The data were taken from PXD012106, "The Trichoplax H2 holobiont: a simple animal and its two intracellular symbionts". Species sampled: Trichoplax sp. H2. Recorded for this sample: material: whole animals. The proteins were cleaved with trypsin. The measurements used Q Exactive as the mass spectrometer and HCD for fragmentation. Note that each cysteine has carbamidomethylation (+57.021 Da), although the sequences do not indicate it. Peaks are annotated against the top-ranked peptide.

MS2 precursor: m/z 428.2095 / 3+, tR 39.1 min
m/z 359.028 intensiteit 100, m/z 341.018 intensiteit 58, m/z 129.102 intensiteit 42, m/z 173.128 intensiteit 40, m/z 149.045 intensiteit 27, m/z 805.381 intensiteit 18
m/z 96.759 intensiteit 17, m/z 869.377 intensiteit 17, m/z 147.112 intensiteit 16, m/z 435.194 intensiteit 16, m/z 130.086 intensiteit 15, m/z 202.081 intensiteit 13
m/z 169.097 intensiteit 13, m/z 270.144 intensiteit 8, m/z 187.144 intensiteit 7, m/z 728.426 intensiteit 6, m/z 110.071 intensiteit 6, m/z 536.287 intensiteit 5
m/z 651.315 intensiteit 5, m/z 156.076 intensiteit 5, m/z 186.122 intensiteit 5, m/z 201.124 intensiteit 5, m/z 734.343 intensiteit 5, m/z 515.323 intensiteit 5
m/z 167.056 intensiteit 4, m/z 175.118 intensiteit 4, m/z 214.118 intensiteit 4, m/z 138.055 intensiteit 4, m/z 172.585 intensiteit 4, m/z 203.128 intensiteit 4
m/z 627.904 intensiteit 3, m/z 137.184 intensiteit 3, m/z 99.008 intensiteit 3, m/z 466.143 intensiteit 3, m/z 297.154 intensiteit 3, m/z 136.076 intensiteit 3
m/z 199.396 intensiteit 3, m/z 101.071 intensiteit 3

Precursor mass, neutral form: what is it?
Taking the proton mass 1.00728 off the m/z and then multiplying by 3 gives 1281.607 Da.

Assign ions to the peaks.
129.102 = y1-H2O, 130.086 = y1-NH3, 147.112 = y1, 186.122 = a2, 214.118 = b2, 435.194 = y7 2+, 536.287 = y4, 651.315 = y5, 734.343 = y6-CH4SO, 805.381 = y7-CH4SO, 869.377 = y7

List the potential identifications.
VNSIAM(ox)DTCKK
Confidence: 99%

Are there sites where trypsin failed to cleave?
Missed sites: 1, after K10.

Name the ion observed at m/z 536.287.
The annotation at m/z 536.287 is y4, which stands for the last 4 residues (TCKK), charge 1+.

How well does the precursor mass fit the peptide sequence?
+0.7 ppm, based on a calculated m/z of 428.2092.

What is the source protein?
C-CAP/cofactor C-like domain-containing protein (TRIADDRAFT_63338, B3S128, Trichoplax adhaerens), residues 330 to 340.